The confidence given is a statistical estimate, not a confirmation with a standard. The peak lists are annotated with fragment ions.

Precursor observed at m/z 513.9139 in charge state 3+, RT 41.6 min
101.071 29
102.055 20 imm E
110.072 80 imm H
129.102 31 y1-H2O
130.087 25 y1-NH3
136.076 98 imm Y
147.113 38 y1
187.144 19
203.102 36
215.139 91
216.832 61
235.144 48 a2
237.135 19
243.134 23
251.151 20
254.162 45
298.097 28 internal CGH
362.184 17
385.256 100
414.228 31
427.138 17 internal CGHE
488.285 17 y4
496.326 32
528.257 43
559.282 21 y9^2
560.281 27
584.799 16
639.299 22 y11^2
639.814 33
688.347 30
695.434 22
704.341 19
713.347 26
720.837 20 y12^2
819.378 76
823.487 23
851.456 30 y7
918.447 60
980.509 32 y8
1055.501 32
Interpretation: VYCGHEYTVNNLK (confidence 99%)
Formula: C68H102N18O21S; Calculated mass: 1538.7188 Da; Precursor error: +0.7 ppm; Explained intensity: 36%; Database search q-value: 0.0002; Precursor neutral mass: 1538.720 Da; Residues whose order the peaks leave open: C3-G4, Y7-V9, N10-L12

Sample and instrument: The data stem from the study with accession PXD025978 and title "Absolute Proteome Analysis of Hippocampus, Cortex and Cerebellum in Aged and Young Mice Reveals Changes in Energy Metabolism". The analysed material came from Mus musculus. enzyme=trypsin. The fragmentation method was HCD, and the measurements were made on Q Exactive HF.